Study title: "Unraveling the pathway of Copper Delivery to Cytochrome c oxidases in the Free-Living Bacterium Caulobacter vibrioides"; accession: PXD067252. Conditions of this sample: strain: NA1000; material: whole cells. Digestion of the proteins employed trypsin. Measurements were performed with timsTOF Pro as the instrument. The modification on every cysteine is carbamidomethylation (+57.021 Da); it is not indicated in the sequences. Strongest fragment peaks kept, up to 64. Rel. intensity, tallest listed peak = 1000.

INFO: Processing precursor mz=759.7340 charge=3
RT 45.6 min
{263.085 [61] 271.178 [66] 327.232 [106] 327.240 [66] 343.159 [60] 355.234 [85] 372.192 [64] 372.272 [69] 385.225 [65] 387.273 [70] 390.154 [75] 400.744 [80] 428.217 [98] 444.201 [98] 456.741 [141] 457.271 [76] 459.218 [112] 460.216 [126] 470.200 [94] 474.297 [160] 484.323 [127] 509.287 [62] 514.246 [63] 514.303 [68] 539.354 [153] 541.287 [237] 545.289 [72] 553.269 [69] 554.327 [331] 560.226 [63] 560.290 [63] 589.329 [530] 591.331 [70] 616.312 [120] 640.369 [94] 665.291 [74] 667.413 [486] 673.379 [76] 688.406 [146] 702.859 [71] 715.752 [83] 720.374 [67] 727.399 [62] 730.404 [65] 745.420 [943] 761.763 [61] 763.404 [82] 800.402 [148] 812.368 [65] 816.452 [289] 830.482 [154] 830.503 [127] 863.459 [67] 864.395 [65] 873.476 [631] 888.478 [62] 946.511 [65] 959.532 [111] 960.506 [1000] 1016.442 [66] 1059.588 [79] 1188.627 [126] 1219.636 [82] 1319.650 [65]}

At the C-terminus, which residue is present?
It is arginine (R).

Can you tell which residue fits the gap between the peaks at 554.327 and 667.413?
Observed 113.086, residue mass 113.084, matched to leucine or isoleucine (L/I).

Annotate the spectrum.
387.273	y3
474.297	y4
589.329	y5
688.406	y6
745.420	y7
816.452	y8
873.476	y9
960.506	y10
1059.588	y11
1188.627	y12
1319.650	y13
355.234	b4
554.327	b6
667.413	b7
830.482	b8
271.178	y2-NH3
457.271	y4-NH3
727.399	y7-H2O
327.240	a4
343.159	internal AGVD

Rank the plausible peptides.
LAAVQALYQMEVSGAGVDSVIR (near certain, 99%)

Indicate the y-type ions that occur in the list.
y3, y4, y5, y6, y7, y8, y9, y10, y11, y12 and y13.

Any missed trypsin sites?
Count: 0.